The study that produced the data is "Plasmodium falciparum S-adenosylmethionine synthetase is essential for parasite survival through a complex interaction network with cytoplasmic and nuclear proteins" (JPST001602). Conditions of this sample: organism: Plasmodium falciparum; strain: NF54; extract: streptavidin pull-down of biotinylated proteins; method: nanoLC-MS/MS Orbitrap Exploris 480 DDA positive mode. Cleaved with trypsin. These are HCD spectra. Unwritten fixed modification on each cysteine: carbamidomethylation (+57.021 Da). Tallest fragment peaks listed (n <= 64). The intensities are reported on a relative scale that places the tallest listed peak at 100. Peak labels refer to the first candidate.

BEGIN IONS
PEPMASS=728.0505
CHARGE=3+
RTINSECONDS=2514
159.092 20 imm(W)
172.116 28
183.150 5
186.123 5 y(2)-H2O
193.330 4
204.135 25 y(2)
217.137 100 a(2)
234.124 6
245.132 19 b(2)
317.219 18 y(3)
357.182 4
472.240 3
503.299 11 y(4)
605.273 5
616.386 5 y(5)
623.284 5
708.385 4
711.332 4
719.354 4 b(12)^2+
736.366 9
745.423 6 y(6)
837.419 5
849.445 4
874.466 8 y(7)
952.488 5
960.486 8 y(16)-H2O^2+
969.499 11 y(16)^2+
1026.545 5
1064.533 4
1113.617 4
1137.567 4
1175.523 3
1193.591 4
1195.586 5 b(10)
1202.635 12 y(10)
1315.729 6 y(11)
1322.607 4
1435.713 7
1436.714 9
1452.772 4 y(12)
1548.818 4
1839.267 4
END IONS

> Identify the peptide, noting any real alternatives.
MIENIEHLTNLEELWLGK [99%]

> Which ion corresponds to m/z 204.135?
The signal at m/z 204.135 is annotated y(2): the last 2 residues (GK), charge 1+.

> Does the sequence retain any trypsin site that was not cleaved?
The peptide contains none.

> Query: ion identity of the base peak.
m/z 217.137 = a(2); the first 2 residues (MI), charge 1+, minus CO.

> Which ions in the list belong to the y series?
y2, y3, y4, y5, y6, y7, y10, y11, y12 and y16.